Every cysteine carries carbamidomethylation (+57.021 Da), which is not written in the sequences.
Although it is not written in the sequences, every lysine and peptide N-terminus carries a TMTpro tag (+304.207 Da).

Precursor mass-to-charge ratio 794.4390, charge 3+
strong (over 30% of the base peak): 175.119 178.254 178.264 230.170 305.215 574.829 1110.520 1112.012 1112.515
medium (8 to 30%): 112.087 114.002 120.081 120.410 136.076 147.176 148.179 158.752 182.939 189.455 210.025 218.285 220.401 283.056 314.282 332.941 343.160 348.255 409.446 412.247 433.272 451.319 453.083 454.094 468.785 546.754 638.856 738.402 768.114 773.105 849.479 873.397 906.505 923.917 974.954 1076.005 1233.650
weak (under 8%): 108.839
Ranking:
#1 RPGHALPDQQALQVVYER: 90%
PTMs: only the fixed ones
Intensity explained: 22%
Source protein: ADP-ribosylation factor-binding protein GGA2 (Gga2, Q6P5E6)
Protein positions: 256-273
Protein's organism: Mus musculus
Peak annotations: 112.09 imm. R-17 | 136.08 imm. Y | 175.12 y1 | 305.22 tag ion | 412.25 b5(2+) | 468.79 b6(2+) | 574.83 b8(2+) | 638.86 b9(2+) | 738.40 b11(2+) | 906.51 y7 | 1233.65 y10

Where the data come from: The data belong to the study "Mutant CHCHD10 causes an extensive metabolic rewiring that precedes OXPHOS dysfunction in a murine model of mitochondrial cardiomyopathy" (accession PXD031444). Species of origin: Mus musculus. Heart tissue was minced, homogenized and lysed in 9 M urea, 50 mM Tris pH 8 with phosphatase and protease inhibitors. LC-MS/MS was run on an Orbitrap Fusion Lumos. The sample: material: heart. Enzymatic digestion was performed using trypsin. Instrument and fragmentation method: Orbitrap Fusion Lumos, HCD.